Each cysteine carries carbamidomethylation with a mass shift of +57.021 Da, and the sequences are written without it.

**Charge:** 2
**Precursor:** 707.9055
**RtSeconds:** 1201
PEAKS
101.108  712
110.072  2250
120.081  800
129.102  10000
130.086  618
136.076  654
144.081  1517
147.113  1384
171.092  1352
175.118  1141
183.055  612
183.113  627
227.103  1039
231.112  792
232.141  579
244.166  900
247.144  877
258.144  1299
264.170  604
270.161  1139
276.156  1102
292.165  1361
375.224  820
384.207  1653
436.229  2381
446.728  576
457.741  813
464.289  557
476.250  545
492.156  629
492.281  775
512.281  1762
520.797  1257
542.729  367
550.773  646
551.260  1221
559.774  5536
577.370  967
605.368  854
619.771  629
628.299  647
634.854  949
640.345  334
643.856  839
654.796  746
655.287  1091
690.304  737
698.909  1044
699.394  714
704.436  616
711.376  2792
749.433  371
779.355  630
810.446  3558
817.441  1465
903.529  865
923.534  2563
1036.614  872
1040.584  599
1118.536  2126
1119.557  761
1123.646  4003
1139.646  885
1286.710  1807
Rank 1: KYSLIVAQHVEK (confidence 99%)
PTMs: none | Elemental formula: C65H107N17O18 | Calculated mass: 1413.7980 Da | Mass error: -1.1 ppm | Intensity explained: 60% | Bonds covered: 11 of 11 | From protein: Golgin subfamily A member 4 (GOLGA4, Q13439) | Protein positions: 1807-1818 | Observed mass: 1413.796 Da | Order taken from the database: none
Fragment matches:
- y1-H2O+, 129.102
- y10+, 1123.646
- y7+, 810.446
- y6+, 711.376
- y8+, 923.534
- internal VAQH, 436.229
- imm(H), 110.072
- y11+, 1286.710
- y4+, 512.281
- y1+, 147.113
- b2+, 292.165
- y2-H2O+, 258.144
- b9++, 520.797
- y2+, 276.156
- a5+, 577.370
- b11++, 634.854
- b10+, 1139.646
- y9+, 1036.614
- b8+, 903.529
- b5+, 605.368
- y11++, 643.856
- y3+, 375.224
- b4+, 492.281
- precursor-NH3++, 699.394
- a1+, 101.108
- imm(Y), 136.076
- y1-NH3+, 130.086
- b6+, 704.436
- a2+, 264.170
- b9+, 1040.584
- a4+, 464.289
- y5+, 640.345

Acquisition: The sample originates from Homo sapiens. Experimental condition: run type: fraction series; strain: MHCC97H; material: cells; health: hepatocellular carcinoma; method: Q Exactive, data-dependent LC-MS/MS; fraction: fraction 9. Fragmentation type: HCD.